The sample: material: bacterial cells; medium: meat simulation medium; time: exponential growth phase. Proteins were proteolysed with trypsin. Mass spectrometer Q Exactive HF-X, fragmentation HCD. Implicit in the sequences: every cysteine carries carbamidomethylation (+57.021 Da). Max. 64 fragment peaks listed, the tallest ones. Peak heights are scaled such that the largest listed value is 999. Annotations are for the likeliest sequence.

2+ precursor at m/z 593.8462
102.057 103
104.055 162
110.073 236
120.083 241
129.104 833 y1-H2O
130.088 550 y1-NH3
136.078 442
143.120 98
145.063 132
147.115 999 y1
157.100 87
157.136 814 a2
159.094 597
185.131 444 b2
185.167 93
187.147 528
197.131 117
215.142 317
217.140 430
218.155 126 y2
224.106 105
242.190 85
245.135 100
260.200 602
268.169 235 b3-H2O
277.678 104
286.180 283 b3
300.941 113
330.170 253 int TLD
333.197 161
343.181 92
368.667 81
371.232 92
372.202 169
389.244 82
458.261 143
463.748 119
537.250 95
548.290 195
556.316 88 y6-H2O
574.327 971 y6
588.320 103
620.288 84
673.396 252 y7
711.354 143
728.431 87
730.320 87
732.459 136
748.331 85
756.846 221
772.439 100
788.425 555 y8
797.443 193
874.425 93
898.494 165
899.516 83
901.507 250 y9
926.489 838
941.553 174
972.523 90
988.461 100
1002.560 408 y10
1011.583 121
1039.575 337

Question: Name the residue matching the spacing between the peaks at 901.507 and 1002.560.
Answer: The gap equals 101.053 and corresponds to threonine (T), which has a residue mass of 101.048.

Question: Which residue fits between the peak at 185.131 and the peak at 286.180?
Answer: Subtraction gives 101.049, which matches the residue mass of threonine (T) (101.048).

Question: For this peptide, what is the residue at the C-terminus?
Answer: K, that is, lysine.

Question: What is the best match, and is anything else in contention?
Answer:
1) AITLDVPGTTAK: 99%

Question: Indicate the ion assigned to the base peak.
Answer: m/z: 147.115 | Ion: y1 | Description: the last residue (K), charge 1+

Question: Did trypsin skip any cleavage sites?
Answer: Count: 0.